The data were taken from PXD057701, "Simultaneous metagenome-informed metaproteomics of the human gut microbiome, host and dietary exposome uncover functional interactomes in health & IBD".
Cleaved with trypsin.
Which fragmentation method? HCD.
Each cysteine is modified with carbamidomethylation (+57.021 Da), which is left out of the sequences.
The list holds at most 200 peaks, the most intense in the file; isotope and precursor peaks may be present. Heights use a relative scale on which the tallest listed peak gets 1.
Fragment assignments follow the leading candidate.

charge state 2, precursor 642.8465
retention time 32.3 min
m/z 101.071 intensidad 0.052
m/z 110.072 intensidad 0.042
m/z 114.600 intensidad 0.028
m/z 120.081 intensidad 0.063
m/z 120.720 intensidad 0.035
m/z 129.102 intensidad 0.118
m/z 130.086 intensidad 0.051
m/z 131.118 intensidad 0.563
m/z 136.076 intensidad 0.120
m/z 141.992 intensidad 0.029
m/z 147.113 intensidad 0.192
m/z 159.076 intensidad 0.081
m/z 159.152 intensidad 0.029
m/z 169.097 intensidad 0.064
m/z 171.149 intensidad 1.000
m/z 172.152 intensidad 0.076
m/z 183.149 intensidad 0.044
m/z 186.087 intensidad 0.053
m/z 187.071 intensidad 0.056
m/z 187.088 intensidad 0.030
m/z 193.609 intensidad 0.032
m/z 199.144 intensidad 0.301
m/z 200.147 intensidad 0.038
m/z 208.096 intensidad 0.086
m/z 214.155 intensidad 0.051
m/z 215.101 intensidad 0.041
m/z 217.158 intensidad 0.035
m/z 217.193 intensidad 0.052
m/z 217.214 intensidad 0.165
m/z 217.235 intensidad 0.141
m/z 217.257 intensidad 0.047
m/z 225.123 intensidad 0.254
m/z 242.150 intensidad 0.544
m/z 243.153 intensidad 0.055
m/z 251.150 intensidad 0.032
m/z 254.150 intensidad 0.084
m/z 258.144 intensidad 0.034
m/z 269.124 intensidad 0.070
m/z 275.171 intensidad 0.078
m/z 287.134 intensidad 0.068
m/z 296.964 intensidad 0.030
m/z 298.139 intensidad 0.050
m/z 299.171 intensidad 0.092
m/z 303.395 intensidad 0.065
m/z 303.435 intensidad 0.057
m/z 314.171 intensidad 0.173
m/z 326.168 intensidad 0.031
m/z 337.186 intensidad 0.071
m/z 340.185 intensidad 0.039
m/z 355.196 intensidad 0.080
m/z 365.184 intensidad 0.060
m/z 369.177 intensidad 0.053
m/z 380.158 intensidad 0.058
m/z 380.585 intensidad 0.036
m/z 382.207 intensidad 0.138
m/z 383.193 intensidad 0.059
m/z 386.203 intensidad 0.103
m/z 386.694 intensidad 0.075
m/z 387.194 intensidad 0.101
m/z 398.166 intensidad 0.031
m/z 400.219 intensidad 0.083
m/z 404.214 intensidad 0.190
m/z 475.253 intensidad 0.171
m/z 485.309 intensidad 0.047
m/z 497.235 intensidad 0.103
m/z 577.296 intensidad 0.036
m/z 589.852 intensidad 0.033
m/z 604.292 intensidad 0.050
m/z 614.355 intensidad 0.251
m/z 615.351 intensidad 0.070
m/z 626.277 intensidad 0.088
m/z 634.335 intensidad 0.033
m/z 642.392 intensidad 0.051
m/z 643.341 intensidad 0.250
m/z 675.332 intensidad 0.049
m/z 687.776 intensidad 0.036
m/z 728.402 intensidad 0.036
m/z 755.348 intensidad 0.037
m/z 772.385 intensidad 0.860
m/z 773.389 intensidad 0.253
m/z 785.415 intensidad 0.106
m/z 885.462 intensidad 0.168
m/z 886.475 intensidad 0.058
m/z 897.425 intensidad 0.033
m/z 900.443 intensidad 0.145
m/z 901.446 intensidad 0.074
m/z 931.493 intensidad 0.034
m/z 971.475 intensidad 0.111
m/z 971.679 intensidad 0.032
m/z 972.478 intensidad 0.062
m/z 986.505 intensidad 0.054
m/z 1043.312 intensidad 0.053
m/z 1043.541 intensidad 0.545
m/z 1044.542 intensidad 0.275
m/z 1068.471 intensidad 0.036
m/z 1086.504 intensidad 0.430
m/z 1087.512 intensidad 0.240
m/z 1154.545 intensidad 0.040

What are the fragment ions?
101.07: imm. Q, 129.10: y1-H2O, 130.09: y1-NH3, 147.11: y1, 214.16: a2, 225.12: b2-NH3, 242.15: b2, 243.15: b2 isotope, 258.14: y2-H2O, 269.12: internal QGT-H2O, 287.13: internal QGT, 298.14: internal PAE, 299.17: b3, 369.18: internal PAEA, 382.21: b4-H2O, 383.19: b4-NH3, 386.20: y3-H2O, 386.69: y7++, 400.22: b4, 404.21: y3, 475.25: y4, 497.24: internal PAEAQ, 577.30: y11-H2O++, 604.29: y5, 626.28: internal PAEAQE, 634.34: parent-NH3++, 675.33: y6, 755.35: y7-NH3, 772.39: y7, 773.39: y7 isotope, 885.46: y8, 986.51: y9, 1043.54: y10, 1044.54: y10 isotope

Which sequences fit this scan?
#1 LQGTLPAEAQEK	99%

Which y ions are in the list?
y1, y3, y4, y5, y6, y7, y8, y9 and y10.